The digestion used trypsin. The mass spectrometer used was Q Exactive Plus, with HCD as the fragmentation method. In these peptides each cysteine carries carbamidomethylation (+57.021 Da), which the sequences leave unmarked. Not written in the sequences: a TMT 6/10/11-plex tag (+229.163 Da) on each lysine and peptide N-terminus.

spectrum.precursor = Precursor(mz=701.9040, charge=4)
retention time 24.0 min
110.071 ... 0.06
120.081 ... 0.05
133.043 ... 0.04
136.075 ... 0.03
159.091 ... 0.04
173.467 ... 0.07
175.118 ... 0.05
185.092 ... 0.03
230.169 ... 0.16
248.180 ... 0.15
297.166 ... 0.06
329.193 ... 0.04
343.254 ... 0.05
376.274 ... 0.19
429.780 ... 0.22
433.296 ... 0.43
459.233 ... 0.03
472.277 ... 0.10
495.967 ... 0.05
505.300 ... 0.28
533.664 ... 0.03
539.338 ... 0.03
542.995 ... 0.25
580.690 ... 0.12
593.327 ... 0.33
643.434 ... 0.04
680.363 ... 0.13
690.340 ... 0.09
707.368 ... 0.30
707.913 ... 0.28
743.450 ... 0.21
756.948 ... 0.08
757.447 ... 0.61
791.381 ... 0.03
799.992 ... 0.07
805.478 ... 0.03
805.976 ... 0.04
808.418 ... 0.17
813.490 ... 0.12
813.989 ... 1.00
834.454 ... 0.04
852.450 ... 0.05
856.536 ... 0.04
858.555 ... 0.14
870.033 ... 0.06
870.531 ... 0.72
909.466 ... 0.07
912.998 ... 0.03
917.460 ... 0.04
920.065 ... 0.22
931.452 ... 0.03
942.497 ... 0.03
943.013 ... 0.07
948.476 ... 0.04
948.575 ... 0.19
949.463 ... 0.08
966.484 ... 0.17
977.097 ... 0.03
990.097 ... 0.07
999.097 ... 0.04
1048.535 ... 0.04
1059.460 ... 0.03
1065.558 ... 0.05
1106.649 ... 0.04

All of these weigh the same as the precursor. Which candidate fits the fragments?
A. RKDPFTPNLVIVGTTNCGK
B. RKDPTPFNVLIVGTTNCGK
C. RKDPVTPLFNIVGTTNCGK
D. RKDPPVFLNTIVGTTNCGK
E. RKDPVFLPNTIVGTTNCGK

B; RKDPTPFNVLIVGTTNCGK.

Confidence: firm
Matched peaks:
- 813.989: b10++
- 870.531: b11++
- 757.447: b9++
- 433.296: y2
- 593.327: y3
- 707.368: y4
- 505.300: b9+++
- 707.913: b8++
- 542.995: b10+++
- 920.065: b12++
- 429.780: b3++
- 948.575: b13++
- 376.274: y1
- 808.418: y5
- 966.484: y7
- 230.169: intact tag
- 858.555: b3
- 580.690: b11+++
- 472.277: b8+++
- 690.340: y4-NH3
- 949.463: y7-NH3
- 990.097: b14-H2O++
- 909.466: y6
- 297.166: y3++
- 1065.558: y8
- 120.081: imm(F)
- 1048.535: y8-NH3
- 999.097: b14++
- 948.476: y7-H2O
- 805.976: b10-NH3++ isotope
- 1106.649: b16++
- 133.043: imm(C(cam))
- 805.478: b10-NH3++